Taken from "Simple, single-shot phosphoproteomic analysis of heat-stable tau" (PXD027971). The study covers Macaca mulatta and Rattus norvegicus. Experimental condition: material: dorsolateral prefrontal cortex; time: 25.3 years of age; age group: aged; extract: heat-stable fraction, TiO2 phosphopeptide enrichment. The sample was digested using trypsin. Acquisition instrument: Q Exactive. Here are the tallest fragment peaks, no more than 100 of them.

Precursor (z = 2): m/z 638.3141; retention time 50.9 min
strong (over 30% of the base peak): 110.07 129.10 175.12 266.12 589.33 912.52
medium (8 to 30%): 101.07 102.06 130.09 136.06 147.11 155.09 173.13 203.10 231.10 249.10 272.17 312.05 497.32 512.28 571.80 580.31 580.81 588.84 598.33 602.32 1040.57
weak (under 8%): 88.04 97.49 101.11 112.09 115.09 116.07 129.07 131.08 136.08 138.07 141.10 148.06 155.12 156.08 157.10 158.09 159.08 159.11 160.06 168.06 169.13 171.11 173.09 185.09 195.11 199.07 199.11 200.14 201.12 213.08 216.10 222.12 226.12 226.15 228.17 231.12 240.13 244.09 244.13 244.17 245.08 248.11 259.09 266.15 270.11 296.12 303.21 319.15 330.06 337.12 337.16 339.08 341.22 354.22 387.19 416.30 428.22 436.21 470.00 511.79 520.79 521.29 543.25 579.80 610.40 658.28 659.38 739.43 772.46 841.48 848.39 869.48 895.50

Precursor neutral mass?
That works out to 1274.614 Da: (m/z − 1.00728) × 2.

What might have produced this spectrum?
HQAS(ph)INELKR, 99%

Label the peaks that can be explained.
  101.07 immonium Q
  101.11 immonium K
  102.06 immonium E
  110.07 immonium H
  112.09 immonium R-NH3
  158.09 y1-NH3
  175.12 y1
  248.11 b2-H2O
  249.10 b2-NH3
  266.12 b2
  303.21 y2
  319.15 b3-H2O
  337.16 b3
  416.30 y3
  520.79 y9-H3PO4++
  589.33 parent-H3PO4++
  659.38 y5
  772.46 y6
  841.48 y7-H3PO4
  912.52 y8-H3PO4
  1040.57 y9-H3PO4

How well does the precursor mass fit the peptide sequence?
theoretical_mz=638.3139; error=+0.3 ppm.

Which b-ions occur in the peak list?
b2 and b3.